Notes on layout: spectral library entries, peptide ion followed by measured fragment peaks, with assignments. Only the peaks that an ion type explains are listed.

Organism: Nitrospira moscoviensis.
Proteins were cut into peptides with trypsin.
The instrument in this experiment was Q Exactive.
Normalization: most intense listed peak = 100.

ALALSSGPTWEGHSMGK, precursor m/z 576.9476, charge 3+
1186.518   4% (y11), 1129.513   9% (y10)
1032.453   6% (y9), 1014.447   3% (y9-H2O)
931.404   16% (y8), 745.326   16% (y7)
727.315   6% (y7-H2O), 680.799   5% (y13++)
671.790   4% (y13-H2O++), 637.285   4% (y12++)
616.284   17% (y6), 594.267   8% (y11++ M+1)
593.765   7% (y11++), 565.251   9% (y10++)
422.205   14% (y4), 343.162   3% (int(SGPT))
335.173   6% (y3), 272.160   6% (int(ALS))
256.164   28% (b3), 254.149   4% (int(ALS-H2O))
204.133   14% (y2), 201.122   3% (int(LS))
199.107   4% (int(PT)), 185.128   77% (b2)
173.127   3% (int(LS-CO)), 171.112   6% (int(PT-CO))
159.091   7% (immonium W), 157.133   100% (a2)
155.080   8% (int(GP)), 147.112   9% (y1)
130.085   7% (y1-NH3), 129.102   33% (y1-H2O)
127.086   4% (int(GP-CO))
Assignment confidence: 0.99

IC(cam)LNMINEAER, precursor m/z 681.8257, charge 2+
1089.532   80% (y9), 976.444   73% (y8)
731.359   41% (y6), 618.275   44% (y5)
388.164   21% (int(C(cam)LN)), 375.197   19% (y3)
359.170   16% (int(LNM)), 274.120   100% (b2)
246.126   97% (a2), 175.118   67% (y1)
133.043   28% (immonium C(cam))
Assignment confidence: 0.99

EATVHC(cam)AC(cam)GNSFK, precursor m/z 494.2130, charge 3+
943.365   28% (y8), 783.339   15% (y7)
751.312   8% (b7-H2O), 712.305   23% (y6)
695.274   8% (y6-NH3), 680.275   23% (b6-H2O)
590.256   7% (y10++), 552.275   49% (y5)
540.719   41% (y9++), 520.251   16% (b5-H2O)
381.210   19% (y3), 338.182   14% (int(TVH))
294.180   20% (y2), 284.122   10% (b3-H2O)
259.103   10% (int(GNS)), 183.076   23% (b2-H2O)
173.091   22% (a2), 147.112   38% (y1)
133.042   55% (immonium C(cam)), 130.086   19% (y1-NH3)
129.102   60% (y1-H2O), 120.080   35% (immonium F)
110.071   100% (immonium H)
Assignment confidence: 0.99